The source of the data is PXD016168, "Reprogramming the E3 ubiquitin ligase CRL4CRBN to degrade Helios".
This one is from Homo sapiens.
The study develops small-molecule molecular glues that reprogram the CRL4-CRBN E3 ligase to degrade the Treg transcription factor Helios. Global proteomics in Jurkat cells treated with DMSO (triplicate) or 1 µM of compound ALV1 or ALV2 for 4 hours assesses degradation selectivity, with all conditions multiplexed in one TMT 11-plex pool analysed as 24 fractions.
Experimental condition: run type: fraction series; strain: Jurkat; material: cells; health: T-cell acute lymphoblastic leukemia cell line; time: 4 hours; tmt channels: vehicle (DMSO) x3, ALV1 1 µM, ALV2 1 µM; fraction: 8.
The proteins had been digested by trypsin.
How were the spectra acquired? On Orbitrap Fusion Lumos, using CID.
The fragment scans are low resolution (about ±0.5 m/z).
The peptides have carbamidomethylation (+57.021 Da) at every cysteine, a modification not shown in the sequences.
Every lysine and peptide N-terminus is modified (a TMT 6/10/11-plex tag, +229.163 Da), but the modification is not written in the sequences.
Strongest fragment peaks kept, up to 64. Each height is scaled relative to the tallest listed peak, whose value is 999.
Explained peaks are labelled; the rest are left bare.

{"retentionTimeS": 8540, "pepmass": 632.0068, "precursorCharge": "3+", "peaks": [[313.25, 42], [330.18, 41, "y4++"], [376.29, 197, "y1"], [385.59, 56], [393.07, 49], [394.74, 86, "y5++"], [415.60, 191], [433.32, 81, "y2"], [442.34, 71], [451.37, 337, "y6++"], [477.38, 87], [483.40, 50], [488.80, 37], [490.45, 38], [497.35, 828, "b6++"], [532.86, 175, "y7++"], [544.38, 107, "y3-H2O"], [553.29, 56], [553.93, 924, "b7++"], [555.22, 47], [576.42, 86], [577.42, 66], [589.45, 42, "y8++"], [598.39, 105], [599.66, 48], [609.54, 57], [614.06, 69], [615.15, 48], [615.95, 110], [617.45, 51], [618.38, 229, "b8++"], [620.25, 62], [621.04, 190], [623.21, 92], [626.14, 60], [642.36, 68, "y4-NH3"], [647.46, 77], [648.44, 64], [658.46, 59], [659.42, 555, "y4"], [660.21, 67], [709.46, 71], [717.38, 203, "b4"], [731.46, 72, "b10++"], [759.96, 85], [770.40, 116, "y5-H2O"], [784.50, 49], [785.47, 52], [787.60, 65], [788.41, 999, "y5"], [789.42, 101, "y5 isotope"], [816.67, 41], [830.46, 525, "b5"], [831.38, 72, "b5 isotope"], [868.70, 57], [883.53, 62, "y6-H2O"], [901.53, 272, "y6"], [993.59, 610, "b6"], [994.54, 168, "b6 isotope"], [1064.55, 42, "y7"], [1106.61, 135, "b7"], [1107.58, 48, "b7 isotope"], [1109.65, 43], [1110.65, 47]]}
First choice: EMLNLYIEN(-17.03)EGK (medium)